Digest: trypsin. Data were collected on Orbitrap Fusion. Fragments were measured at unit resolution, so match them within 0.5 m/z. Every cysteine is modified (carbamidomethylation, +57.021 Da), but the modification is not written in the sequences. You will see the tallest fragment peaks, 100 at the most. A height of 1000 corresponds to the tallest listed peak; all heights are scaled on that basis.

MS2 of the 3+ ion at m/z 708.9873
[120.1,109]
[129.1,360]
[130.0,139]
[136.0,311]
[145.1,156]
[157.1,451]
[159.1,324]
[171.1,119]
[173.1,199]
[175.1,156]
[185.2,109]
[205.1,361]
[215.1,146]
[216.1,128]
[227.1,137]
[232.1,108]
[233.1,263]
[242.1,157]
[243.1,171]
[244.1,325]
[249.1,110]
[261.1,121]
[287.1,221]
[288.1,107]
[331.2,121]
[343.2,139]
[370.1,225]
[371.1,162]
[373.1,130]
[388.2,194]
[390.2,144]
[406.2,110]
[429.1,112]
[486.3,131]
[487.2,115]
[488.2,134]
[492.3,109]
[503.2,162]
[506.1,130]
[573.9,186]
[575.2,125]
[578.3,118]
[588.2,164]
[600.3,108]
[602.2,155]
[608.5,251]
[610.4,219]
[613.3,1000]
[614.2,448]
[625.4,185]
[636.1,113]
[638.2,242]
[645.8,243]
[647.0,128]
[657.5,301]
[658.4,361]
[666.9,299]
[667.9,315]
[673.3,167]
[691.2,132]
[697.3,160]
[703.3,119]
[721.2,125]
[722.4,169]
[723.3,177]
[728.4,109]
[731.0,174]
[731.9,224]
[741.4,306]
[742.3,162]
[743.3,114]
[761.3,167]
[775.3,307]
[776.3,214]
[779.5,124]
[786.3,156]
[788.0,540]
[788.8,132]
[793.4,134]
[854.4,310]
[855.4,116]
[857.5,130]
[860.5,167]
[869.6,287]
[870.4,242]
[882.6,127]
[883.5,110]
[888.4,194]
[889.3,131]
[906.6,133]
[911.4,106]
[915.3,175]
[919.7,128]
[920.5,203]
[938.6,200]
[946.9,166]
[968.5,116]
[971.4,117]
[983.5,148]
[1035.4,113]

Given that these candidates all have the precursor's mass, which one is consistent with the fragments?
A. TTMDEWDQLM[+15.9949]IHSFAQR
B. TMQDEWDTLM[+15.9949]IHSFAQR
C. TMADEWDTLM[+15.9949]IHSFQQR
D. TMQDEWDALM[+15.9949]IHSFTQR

It's D: TMQDEWDALM[+15.9949]IHSFTQR. The b and y ions that match come to 6 for A, 12 for B, 9 for C and 15 for D.

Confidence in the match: 99%
Labelled peaks: 120.1 imm. F, 157.1 y1-H2O+, 159.1 imm. W, 175.1 y1+, 205.1 a2+, 233.1 b2+, 610.4 y10++ or b10-H2O++, 638.2 y5+, 667.9 y11++, 775.3 y6+, 788.0 b13++, 888.4 y7+, 889.3 y7+ isotope, 946.9 y15++, 1035.4 y8+